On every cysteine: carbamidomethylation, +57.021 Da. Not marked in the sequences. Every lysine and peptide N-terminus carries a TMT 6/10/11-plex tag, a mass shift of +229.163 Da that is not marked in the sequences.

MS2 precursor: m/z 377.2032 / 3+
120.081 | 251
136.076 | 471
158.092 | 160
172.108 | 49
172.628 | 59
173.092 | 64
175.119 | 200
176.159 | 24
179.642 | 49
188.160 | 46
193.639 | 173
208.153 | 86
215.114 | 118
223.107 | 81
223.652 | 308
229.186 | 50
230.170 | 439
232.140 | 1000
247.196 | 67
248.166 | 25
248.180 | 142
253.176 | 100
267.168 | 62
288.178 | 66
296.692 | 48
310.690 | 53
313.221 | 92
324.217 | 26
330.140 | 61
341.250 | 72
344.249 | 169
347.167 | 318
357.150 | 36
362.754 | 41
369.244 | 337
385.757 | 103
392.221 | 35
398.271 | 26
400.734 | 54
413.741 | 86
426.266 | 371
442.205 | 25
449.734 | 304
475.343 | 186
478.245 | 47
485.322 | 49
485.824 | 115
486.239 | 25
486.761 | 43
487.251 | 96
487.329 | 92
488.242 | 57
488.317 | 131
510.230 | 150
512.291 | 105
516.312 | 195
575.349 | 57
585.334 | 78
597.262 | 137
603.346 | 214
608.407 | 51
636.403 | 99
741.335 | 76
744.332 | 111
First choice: RFSYDGR 0.99
Chemical formula: C47[13C]4H77N14[15N]O14; Monoisotopic mass: 1128.5879 Da; Mass error: -0.1 ppm; Matched intensity: 52%; Protein's organism: Homo sapiens; Precursor neutral mass: 1128.588 Da
Peak annotations:
y2: 232.140
imm Y: 136.076
intact tag: 230.170
y3: 347.167
b5^2+: 449.734
imm F: 120.081
b3-17: 603.346
y1: 175.119
b2-17: 516.312
b1^2+: 193.639
y1-17: 158.092
y4: 510.230
y5: 597.262
y2-17: 215.114
y6: 744.332
y3-17: 330.140
b3^2+: 310.690
b6^2+: 478.245
b4^2+: 392.221

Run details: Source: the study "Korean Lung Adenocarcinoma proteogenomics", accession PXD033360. This one is from Homo sapiens. Conditions of this sample: material: lung tissue; clinical group: never-smoker lung adenocarcinoma without EGFR or ALK alteration; extract: tryptic peptides, high-pH reversed-phase fraction, global proteome; fraction: 20. Cleaved with trypsin. These are HCD spectra acquired on Q Exactive.